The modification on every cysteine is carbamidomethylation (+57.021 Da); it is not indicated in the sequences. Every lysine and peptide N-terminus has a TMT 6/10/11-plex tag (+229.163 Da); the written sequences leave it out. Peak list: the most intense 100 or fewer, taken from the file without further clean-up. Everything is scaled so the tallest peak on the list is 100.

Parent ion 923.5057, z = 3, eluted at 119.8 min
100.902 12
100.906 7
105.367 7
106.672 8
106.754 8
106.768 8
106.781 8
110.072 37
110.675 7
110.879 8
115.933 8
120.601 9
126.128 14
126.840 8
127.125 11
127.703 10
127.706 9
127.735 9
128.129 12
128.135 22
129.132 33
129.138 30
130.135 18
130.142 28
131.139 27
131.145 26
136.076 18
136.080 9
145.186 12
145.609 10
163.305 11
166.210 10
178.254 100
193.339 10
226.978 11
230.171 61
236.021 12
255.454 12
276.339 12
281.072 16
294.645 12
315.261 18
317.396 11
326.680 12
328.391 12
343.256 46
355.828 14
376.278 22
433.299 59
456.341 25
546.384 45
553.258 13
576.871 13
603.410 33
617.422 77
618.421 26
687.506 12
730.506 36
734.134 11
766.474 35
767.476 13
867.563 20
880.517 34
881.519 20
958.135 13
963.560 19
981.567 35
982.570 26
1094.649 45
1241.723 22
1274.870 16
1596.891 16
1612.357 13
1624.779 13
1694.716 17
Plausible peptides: {"ILFYNTLFDENAACHLALGK": 0.99}
Formula: C122[13C]8H200N28[15N]2O34S
Mass error: +6.5 ppm
Bond coverage: 14 of 19
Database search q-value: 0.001
Source protein: Peptidase M29 aminopeptidase II (Dhaf_2902, B8FYK2)
Position in protein: 330-349
Precursor neutral mass: 2767.495 Da
Order not shown by the fragments: D9-C14
Explained peaks: 110.072 imm(H), 126.128 reporter ion, 127.125 reporter ion, 128.129 reporter ion, 128.135 reporter ion, 129.132 reporter ion, 129.138 reporter ion, 130.135 reporter ion, 130.142 reporter ion, 131.139 reporter ion, 131.145 reporter ion, 136.076 imm(Y), 230.171 whole tag, 315.261 a(1), 343.256 b(1), 376.278 y(1), 433.299 y(2), 456.341 b(2), 546.384 y(3), 603.410 b(3), 617.422 y(4), 618.421 y(4) 13C, 730.506 y(5), 766.474 b(4), 767.476 b(4) 13C, 867.563 y(6), 880.517 b(5), 881.519 b(5) 13C, 963.560 b(6)-H2O, 981.567 b(6), 982.570 b(6) 13C, 1094.649 b(7), 1241.723 b(8)

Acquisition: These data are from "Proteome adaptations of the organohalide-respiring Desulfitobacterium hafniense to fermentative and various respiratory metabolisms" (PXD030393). Sampled organism(s): Desulfitobacterium hafniense DCB-2. Sample details: strain: DCB-2; material: cells; extract: OFF-Gel peptide fraction; fraction: 05. Digest: trypsin. MS instrument: Orbitrap Fusion Lumos | fragmentation: HCD.